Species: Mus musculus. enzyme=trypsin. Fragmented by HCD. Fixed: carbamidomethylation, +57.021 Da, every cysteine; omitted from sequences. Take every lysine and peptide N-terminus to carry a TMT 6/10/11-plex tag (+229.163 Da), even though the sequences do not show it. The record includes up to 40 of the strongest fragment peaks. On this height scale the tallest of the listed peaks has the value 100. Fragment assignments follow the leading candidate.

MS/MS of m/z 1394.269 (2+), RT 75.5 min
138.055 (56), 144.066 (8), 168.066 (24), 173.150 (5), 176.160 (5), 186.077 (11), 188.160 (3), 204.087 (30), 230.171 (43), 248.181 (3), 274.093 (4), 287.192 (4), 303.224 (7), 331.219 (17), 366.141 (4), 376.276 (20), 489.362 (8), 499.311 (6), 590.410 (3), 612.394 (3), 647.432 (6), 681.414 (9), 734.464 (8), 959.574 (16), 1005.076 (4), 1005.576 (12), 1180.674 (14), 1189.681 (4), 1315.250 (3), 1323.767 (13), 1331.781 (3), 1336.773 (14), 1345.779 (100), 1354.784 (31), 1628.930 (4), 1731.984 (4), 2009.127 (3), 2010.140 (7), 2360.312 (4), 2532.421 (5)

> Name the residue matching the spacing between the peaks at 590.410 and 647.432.
Measured gap 57.022 versus residue mass 57.021: a match to glycine (G).

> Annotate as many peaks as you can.
| m/z | ion |
|---|---|
| 230.171 | intact tag |
| 303.224 | a1 |
| 331.219 | b1 |
| 376.276 | y1 |
| 489.362 | y2 |
| 499.311 | b3 |
| 590.410 | y3 |
| 612.394 | b4 |
| 647.432 | y4 |
| 681.414 | b5-H3PO4 |
| 734.464 | y5 |
| 959.574 | y7 |
| 1005.076 | y16²⁺ |
| 2009.127 | y16 |
| 2010.140 | y16 iso1 |

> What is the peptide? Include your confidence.
#1 TPALS(+79.97)PQRPLTTQQPQSGTLK (99%)

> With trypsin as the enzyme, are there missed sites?
The peptide contains none.

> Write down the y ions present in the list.
y1, y2, y3, y4, y5, y7 and y16.

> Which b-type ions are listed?
b1, b3 and b4.

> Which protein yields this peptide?
Synapsin-2 (Syn2, Q64332), residues 422 to 442.